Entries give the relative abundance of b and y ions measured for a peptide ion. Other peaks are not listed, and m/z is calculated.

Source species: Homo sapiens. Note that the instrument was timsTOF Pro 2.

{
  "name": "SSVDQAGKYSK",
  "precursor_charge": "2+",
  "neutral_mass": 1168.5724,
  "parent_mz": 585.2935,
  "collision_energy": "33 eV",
  "mz": [234.145, 389.167, 397.208, 525.303, 582.325, 645.284, 653.362, 773.379, 781.420, 896.447, 995.516],
  "intensity": [54, 82, 77, 64, 77, 28, 100, 17, 60, 94, 73],
  "annotation": ["y(2)", "b(4)", "y(3)", "y(4)", "y(5)", "b(7)", "y(6)", "b(8)", "y(7)", "y(8)", "y(9)"]
}

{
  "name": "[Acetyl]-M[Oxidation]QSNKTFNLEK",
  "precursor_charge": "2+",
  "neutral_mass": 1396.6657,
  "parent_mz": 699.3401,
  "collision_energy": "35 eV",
  "mz": [276.155, 318.112, 389.239, 405.144, 503.282, 519.187, 647.282, 650.351, 748.329, 751.398, 879.493, 895.398, 993.536, 1009.441, 1080.568, 1208.627],
  "intensity": [63, 17, 41, 100, 76, 36, 41, 69, 73, 19, 78, 17, 81, 85, 69, 17],
  "annotation": ["y(2)", "b(2)", "y(3)", "b(3)", "y(4)", "b(4)", "b(5)", "y(5)", "b(6)", "y(6)", "y(7)", "b(7)", "y(8)", "b(8)", "y(9)", "y(10)"]
}

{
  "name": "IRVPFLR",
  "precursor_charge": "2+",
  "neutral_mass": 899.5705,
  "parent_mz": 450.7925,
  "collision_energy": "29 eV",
  "mz": [288.203, 369.261, 532.324, 613.382, 631.393],
  "intensity": [80, 41, 52, 30, 100],
  "annotation": ["y(2)", "b(3)", "y(4)", "b(5)", "y(5)"]
}

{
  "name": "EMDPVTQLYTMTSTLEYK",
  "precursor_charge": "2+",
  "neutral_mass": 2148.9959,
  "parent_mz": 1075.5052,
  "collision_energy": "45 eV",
  "mz": [310.176, 376.117, 439.219, 473.170, 572.238, 653.350, 673.286, 740.383, 801.345, 841.430, 914.429, 972.471, 1073.518, 1077.492, 1236.582, 1349.666, 1477.724, 1578.772],
  "intensity": [36, 36, 59, 19, 35, 67, 21, 100, 62, 43, 44, 75, 60, 44, 65, 35, 17, 62],
  "annotation": ["y(2)", "b(3)", "y(3)", "b(4)", "b(5)", "y(5)", "b(6)", "y(6)", "b(7)", "y(7)", "b(8)", "y(8)", "y(9)", "b(9)", "y(10)", "y(11)", "y(12)", "y(13)"]
}

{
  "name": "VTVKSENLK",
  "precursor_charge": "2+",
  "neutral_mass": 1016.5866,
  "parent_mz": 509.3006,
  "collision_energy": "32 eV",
  "mz": [260.197, 374.240, 503.282, 590.314, 644.361, 718.409, 817.478, 871.488, 918.525],
  "intensity": [71, 13, 73, 81, 33, 100, 40, 33, 55],
  "annotation": ["y(2)", "y(3)", "y(4)", "y(5)", "b(6)", "y(6)", "y(7)", "b(8)", "y(8)"]
}

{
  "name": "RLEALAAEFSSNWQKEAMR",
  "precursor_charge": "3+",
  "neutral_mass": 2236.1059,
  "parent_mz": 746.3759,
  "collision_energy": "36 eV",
  "mz": [377.197, 399.235, 427.740, 474.740, 501.274, 506.239, 531.761, 544.790, 575.277, 583.356, 618.793, 634.334, 654.393, 692.327, 725.430, 738.367, 756.849, 762.393, 854.473, 866.444, 930.966, 948.472, 1062.515, 1088.573, 1149.547, 1175.605, 1236.579, 1289.648],
  "intensity": [20, 19, 37, 55, 37, 42, 19, 19, 100, 71, 54, 53, 19, 25, 71, 38, 17, 35, 56, 30, 30, 9, 21, 44, 20, 11, 20, 22],
  "annotation": ["y(3)", "b(3)", "b(8)++", "y(7)++", "b(9)++", "y(4)", "y(8)++", "b(10)++", "y(9)++", "b(5)", "y(10)++", "y(5)", "b(6)", "y(11)++", "b(7)", "b(13)++", "y(12)++", "y(6)", "b(8)", "b(15)++", "b(16)++", "y(7)", "y(8)", "b(10)", "y(9)", "b(11)", "y(10)", "b(12)"]
}

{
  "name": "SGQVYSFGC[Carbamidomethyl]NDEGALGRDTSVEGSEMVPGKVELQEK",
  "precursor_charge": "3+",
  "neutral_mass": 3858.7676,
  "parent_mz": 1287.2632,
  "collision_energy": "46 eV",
  "mz": [372.188, 1027.578, 1126.647, 1323.158, 1367.571, 1417.106, 1663.269],
  "intensity": [23, 42, 53, 53, 100, 17, 70],
  "annotation": ["b(4)", "y(9)", "y(10)", "y(25)++", "b(26)++", "b(27)++", "y(31)++"]
}

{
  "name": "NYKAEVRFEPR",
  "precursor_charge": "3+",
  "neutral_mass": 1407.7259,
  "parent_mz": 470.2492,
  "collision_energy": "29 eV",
  "mz": [272.172, 402.230, 466.751, 502.270, 504.767, 548.283, 566.317, 647.849, 704.384, 705.357, 861.458],
  "intensity": [76, 100, 25, 78, 35, 37, 34, 17, 14, 15, 18],
  "annotation": ["y(2)", "y(6)++", "y(7)++", "y(8)++", "b(8)++", "y(4)", "y(9)++", "y(10)++", "y(5)", "b(6)", "b(7)"]
}

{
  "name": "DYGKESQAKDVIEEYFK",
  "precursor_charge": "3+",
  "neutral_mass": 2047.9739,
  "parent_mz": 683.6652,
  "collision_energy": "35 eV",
  "mz": [279.098, 294.181, 457.245, 561.757, 585.806, 586.287, 593.257, 611.291, 621.324, 715.330, 728.870, 793.391, 796.876, 808.347, 828.414, 857.438, 878.407, 879.384, 885.949, 927.482, 1007.479, 1042.509, 1122.506, 1170.604, 1221.575, 1241.641, 1456.732],
  "intensity": [12, 50, 64, 71, 48, 100, 47, 44, 35, 48, 24, 85, 51, 47, 89, 49, 64, 26, 26, 11, 51, 35, 48, 43, 38, 28, 29],
  "annotation": ["b(2)", "y(2)", "y(3)", "b(10)++", "y(9)++", "y(4)", "b(5)", "b(11)++", "y(10)++", "y(5)", "y(12)++", "y(13)++", "b(14)++", "b(7)", "y(6)", "y(14)++", "b(15)++", "b(8)", "y(15)++", "y(7)", "b(9)", "y(8)", "b(10)", "y(9)", "b(11)", "y(10)", "y(12)"]
}

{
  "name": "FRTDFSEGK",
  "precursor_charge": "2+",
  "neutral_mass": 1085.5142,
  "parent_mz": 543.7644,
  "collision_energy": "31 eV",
  "mz": [333.177, 405.224, 520.251, 667.320, 754.352, 783.352, 883.394, 940.416],
  "intensity": [81, 46, 80, 19, 57, 43, 59, 100],
  "annotation": ["y(3)", "b(3)", "b(4)", "b(5)", "b(6)", "y(7)", "b(7)", "b(8)"]
}

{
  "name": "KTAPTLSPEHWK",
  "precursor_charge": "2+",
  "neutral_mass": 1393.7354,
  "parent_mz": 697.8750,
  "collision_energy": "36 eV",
  "mz": [301.187, 333.192, 499.287, 612.372, 896.462, 925.499, 1094.563],
  "intensity": [33, 67, 64, 100, 49, 63, 59],
  "annotation": ["b(3)", "y(2)", "b(5)", "b(6)", "y(7)", "b(9)", "y(9)"]
}

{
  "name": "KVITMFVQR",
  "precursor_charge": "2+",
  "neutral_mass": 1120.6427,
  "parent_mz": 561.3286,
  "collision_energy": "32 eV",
  "mz": [341.255, 402.246, 442.302, 549.314, 573.343, 680.355, 781.403, 894.487, 947.538, 993.555],
  "intensity": [7, 59, 7, 34, 23, 42, 28, 100, 15, 62],
  "annotation": ["b(3)", "y(3)", "b(4)", "y(4)", "b(5)", "y(5)", "y(6)", "y(7)", "b(8)", "y(8)"]
}